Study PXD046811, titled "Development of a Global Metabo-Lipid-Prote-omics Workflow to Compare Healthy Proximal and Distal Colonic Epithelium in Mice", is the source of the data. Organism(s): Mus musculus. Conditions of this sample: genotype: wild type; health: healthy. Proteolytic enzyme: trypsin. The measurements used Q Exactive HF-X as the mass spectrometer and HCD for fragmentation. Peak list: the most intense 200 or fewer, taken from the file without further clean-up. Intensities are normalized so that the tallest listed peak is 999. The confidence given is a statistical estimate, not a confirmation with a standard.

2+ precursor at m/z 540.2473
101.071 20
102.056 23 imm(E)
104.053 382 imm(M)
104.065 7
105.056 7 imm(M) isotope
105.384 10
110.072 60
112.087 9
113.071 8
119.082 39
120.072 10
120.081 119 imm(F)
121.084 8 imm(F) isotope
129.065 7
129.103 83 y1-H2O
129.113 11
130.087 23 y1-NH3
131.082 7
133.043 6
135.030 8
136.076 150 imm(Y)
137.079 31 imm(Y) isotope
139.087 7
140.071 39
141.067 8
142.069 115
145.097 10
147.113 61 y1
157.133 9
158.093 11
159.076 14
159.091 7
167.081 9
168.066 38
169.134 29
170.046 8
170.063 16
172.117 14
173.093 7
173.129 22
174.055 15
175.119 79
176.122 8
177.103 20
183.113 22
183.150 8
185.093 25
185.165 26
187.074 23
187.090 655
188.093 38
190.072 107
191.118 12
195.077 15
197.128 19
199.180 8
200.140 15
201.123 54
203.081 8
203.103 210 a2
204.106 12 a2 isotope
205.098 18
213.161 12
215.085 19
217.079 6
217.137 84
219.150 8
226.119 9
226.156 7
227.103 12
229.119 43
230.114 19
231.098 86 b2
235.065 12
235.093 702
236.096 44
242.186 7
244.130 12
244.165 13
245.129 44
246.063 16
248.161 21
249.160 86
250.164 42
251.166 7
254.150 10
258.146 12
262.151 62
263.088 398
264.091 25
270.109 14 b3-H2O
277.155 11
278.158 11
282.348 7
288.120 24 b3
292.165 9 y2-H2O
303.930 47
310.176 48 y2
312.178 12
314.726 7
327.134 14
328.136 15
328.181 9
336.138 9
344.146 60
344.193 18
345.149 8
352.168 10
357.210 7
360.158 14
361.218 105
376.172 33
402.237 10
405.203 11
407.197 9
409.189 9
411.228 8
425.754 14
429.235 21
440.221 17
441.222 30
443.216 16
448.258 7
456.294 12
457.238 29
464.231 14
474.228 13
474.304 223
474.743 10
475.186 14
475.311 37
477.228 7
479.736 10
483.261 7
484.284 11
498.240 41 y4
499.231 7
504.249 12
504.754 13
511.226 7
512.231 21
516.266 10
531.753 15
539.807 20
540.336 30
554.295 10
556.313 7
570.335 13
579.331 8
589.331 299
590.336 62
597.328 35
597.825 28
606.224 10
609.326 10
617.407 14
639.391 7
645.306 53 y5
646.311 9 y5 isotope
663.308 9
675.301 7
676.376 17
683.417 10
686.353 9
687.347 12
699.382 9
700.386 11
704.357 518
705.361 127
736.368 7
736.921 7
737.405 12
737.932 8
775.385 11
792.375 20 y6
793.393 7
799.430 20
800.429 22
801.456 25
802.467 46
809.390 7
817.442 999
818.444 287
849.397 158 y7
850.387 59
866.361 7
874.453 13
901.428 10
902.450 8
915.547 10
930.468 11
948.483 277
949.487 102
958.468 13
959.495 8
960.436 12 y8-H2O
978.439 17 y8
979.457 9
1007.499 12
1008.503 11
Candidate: TEGFFGMYK (firm, 99%)
Modified residues: none | Molecular formula: C51H70N10O14S | Precursor error: +0.6 ppm | Bonds covered: 7 of 8 | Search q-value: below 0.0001 | Organism: Mus musculus | Observed mass: 1078.480 Da
Further peaks fit a co-eluting peptide: MMLDDIVSR, 2+, precursor 540.27. Ions: 175.119 y1; 262.151 y2; 263.088 b2; 361.218 y3; 376.172 b3; 474.304 y4; 589.331 y5; 606.224 b5; 704.357 y6; 817.442 y7; 948.483 y8